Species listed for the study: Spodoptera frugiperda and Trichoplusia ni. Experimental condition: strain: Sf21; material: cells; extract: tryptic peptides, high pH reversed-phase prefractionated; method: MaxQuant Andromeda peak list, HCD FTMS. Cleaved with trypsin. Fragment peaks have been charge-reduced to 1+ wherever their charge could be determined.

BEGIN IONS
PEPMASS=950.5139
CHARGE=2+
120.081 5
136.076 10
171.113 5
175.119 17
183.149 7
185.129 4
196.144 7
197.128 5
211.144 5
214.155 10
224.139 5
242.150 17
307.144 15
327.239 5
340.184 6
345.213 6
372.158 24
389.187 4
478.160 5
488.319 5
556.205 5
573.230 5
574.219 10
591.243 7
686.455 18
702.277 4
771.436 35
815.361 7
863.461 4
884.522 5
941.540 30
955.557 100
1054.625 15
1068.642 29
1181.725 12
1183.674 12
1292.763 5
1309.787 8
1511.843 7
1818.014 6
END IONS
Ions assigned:
* 175.119 = y1 +R
* 488.319 = y4 +SLI
* 686.455 = y6 +VV
* 955.557 = y9 +PGD
* 1068.642 = y10 +L
* 1181.725 = y11 +L
* 1309.787 = y12 +Q
* 1511.843 = y14 +SD
* 242.150 = b2 +QI
* 389.187 = b3 +M[+15.9949]
* 591.243 = b5 +SD
* 1292.763 = y12-NH3
* 224.139 = b2-H2O
* 372.158 = b3-NH3
* 573.230 = b5-H2O
* 574.219 = b5-NH3
* 702.277 = b6-NH3
* 815.361 = b7-NH3
* 214.155 = a2
* 183.149 = internal LP-CO
* 211.144 = internal LP
* 478.160 = internal M[+15.9949]SDQ
Peptide candidates:
  QIM[+15.9949]SDQLLPGDVVSLIR [near certain, 99%]
Theoretical neutral mass: 1899.0135 Da
Bonds covered: 9 of 16
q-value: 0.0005
Precursor neutral mass: 1899.013 Da